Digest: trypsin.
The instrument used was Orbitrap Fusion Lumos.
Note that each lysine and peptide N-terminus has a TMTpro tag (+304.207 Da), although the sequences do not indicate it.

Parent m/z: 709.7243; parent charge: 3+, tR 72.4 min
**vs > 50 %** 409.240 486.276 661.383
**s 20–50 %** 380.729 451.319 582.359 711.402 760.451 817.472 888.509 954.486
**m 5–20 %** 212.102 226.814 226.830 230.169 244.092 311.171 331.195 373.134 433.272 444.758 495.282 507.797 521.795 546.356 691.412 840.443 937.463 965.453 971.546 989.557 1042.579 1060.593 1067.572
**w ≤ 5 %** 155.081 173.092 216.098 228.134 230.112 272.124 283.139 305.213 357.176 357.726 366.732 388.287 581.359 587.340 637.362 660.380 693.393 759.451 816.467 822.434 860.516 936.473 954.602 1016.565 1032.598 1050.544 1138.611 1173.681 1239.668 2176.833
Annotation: [(661.383, "b4"), (451.319, "y1"), (760.451, "b5"), (582.359, "y2"), (817.472, "b6"), (954.486, "y5"), (711.402, "y3"), (888.509, "b7"), (212.102, "int GAT-H2O"), (840.443, "y4"), (546.356, "b3"), (1060.593, "b9"), (1067.572, "y6"), (433.272, "b2"), (989.557, "b8"), (971.546, "b8-H2O"), (1042.579, "b9-H2O"), (937.463, "y5-NH3"), (373.134, "int NEE"), (244.092, "int NE"), (693.393, "y3-H2O"), (305.213, "intact tag"), (1173.681, "b10"), (822.434, "y4-H2O"), (228.134, "int IN"), (173.092, "int AT"), (155.081, "int AT-H2O"), (860.516, "a7"), (936.473, "y5-H2O"), (357.176, "int INE"), (216.098, "int NE-CO"), (1032.598, "a9"), (1138.611, "y7"), (230.112, "int GAT"), (272.124, "int DVG"), (1050.544, "y6-NH3")]
Top candidate: GALDVGATAINEEMK (0.99)
Mods: only the fixed ones
Matched intensity: 64%
Cleavages seen: 13 of 14
Residues whose order the peaks leave open: G1-A2